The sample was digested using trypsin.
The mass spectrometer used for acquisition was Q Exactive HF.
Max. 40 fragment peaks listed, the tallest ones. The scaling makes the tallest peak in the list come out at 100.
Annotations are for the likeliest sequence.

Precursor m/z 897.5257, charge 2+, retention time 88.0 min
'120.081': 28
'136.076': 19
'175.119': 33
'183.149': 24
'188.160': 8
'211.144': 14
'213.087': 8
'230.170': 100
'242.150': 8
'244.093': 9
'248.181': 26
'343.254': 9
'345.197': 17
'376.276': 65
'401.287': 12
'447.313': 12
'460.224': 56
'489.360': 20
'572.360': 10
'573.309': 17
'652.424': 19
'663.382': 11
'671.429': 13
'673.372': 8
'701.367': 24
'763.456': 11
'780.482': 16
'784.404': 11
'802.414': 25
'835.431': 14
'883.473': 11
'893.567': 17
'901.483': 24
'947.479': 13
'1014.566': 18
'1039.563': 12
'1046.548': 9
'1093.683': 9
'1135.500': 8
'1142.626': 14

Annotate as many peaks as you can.
376.276 is y1; 489.360 is y2; 652.424 is y3; 780.482 is y4; 893.567 is y5; 1093.683 is y7; 345.197 is b1; 460.224 is b2; 573.309 is b3; 701.367 is b4; 802.414 is b5; 901.483 is b6; 1014.566 is b7; 1142.626 is b8; 763.456 is y4-NH3; 784.404 is b5-H2O; 883.473 is b6-H2O; 673.372 is a4; 242.150 is int(LQ); 136.076 is Imm-Y; 230.170 is cleaved tag

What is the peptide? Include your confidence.
(tmt)-DDLQTVIQYLK(tmt)
Assignment confidence: near certain

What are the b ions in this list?
b1, b2, b3, b4, b5, b6, b7 and b8.

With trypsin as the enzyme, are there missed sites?
No missed sites.

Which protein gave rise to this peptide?
Nucleotide-binding protein Synpcc7942_0865 (Synpcc7942_0865, Q31PX4), residues 139 to 149.

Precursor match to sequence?
By calculation the m/z is 897.5243, which means an error of +1.6 ppm.